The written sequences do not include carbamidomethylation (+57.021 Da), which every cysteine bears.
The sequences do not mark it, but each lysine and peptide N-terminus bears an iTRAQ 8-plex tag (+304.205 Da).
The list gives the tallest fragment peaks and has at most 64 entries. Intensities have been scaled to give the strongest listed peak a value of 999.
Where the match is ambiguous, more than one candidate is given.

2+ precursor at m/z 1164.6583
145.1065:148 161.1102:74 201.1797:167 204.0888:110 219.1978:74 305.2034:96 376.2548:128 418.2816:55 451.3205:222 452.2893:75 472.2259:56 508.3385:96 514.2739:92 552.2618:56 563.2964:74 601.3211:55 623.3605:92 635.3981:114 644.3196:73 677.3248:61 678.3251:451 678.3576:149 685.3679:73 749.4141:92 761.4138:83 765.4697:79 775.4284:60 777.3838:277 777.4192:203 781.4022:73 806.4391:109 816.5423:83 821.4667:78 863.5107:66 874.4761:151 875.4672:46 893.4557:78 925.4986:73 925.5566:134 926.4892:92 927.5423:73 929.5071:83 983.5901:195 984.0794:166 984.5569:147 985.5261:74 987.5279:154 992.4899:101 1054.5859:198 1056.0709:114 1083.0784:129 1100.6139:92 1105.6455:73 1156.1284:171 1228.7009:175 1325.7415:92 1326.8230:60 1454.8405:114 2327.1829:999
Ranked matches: {"EEDVPLIIIQHNDGK": "99%"}
Formula: C89[13C]14H170N26[15N]2O32
Monoisotopic mass: 2327.2946 Da
Mass error: +3.2 ppm
Intensity explained: 27%
Bond coverage: 9 of 14
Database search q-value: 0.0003
Protein match: Protein disulfide-isomerase (Ahy_A07g033739, A0A445C9Y8)
Position in protein: 325-339
Residues whose order the peaks leave open: E1-E2, P5-L6, I8-Q10, H11-N12
What each peak is:
145.1065 148 ?
161.1102 74 ?
201.1797 167 ?
204.0888 110 ?
219.1978 74 ?
305.2034 96 ?
376.2548 128 ?
418.2816 55 ?
451.3205 222 y1
452.2893 75 ?
472.2259 56 ?
508.3385 96 y2
514.2739 92 ?
552.2618 56 ?
563.2964 74 b2
601.3211 55 ?
623.3605 92 y3
635.3981 114 ?
644.3196 73 ?
677.3248 61 ?
678.3251 451 b3
678.3576 149 ?
685.3679 73 ?
749.4141 92 ?
761.4138 83 ?
765.4697 79 ?
775.4284 60 ?
777.3838 277 b4
777.4192 203 ?
781.4022 73 ?
806.4391 109 ?
816.5423 83 ?
821.4667 78 ?
863.5107 66 ?
874.4761 151 y5
875.4672 46 ?
893.4557 78 ?
925.4986 73 ?
925.5566 134 ?
926.4892 92 ?
927.5423 73 ?
929.5071 83 ?
983.5901 195 ?
984.0794 166 ?
984.5569 147 ?
985.5261 74 ?
987.5279 154 b6
992.4899 101 ?
1054.5859 198 ?
1056.0709 114 ?
1083.0784 129 ?
1100.6139 92 b7
1105.6455 73 ?
1156.1284 171 precursor-NH3++
1228.7009 175 y8
1325.7415 92 ?
1326.8230 60 ?
1454.8405 114 b10
2327.1829 999 ?

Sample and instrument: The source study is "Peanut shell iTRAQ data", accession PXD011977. The sample is from Arachis hypogaea. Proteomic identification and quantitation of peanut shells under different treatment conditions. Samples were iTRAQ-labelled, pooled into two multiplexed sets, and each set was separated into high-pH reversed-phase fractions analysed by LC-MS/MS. The sample: run type: fraction series; material: shell; extract: high-pH reversed-phase peptide fraction; itraq channels: mixed treatment conditions. Protease used: trypsin. Mass spectrometer used: TripleTOF 5600.